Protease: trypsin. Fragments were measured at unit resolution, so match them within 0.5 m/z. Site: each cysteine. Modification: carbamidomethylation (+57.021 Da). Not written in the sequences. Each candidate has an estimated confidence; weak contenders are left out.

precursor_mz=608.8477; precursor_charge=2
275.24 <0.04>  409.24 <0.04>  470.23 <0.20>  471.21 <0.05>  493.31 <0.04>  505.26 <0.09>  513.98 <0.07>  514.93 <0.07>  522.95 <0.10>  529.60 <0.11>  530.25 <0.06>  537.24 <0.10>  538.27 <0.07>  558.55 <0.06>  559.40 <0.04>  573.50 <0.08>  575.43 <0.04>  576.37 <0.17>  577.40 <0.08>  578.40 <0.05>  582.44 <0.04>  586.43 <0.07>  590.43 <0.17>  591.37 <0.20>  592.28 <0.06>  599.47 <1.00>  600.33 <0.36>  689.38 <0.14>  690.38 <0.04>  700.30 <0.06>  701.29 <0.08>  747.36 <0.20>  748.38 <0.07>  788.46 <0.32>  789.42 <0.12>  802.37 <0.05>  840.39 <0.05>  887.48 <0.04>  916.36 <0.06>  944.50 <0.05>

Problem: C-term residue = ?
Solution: The residue is lysine (K).

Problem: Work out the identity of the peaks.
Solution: y2 (275.24) | y4 (505.26) | y5 (576.37) | y6 (689.38) | y7 (788.46) | y8 (887.48) | y9 (944.50) | y11²⁺ (573.50) | precursor-H2O²⁺ (599.47) | y5 M+1 (577.40) | y6 M+1 (690.38) | y7 M+1 (789.42)

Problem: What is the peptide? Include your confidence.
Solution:
#1 ASNGVVLATEKK (secure)

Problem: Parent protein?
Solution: Proteasome subunit alpha type (CGI_10013497, K1QMD8), residues 39 to 50 (not unique: other genes encoding it, 2).

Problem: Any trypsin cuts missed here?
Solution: 1, namely after K11.

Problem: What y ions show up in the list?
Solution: y2, y4, y5, y6, y7, y8, y9 and y11.